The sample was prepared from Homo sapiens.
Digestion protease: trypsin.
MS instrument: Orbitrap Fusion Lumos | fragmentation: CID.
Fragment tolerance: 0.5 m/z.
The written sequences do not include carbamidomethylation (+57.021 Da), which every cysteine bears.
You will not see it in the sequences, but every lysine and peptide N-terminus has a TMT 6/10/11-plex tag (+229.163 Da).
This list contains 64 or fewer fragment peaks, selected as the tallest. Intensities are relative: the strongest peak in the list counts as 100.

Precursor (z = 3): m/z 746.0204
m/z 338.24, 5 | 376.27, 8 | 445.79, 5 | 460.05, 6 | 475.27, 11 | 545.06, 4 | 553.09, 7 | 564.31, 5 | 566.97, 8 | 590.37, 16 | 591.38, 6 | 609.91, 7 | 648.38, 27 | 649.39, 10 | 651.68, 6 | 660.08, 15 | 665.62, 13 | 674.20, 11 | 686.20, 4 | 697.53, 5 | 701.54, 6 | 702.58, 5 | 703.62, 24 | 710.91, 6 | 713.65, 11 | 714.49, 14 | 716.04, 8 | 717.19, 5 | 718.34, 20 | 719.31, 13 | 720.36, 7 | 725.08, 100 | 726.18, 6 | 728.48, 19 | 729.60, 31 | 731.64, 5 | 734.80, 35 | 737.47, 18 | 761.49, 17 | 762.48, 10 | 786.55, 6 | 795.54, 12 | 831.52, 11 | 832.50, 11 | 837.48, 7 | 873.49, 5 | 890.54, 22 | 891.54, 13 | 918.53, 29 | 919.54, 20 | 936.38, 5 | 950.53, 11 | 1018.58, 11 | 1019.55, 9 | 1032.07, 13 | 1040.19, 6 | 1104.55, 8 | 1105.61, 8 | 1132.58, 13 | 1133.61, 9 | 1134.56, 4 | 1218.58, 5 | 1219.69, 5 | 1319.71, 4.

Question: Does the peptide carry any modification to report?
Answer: Nope.

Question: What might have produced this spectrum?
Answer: DTSDLEQNWSLQDHYR (very strong)

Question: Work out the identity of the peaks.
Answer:
338.24 → y2
475.27 → y3
590.37 → y4
718.34 → y5
831.52 → y6
918.53 → y7
460.05 → y7(2+)
1104.55 → y8
553.09 → y8(2+)
1218.58 → y9
609.91 → y9(2+)
674.20 → y10(2+)
648.38 → b4
761.49 → b5
890.54 → b6
1018.58 → b7
1132.58 → b8
566.97 → b8(2+)
660.08 → b9(2+)
703.62 → b10(2+)
729.60 → y11-18(2+)
591.38 → y4 13C
649.39 → b4 13C
762.48 → b5 13C
891.54 → b6 13C
919.54 → y7 13C
1133.61 → b8 13C
1219.69 → y9 13C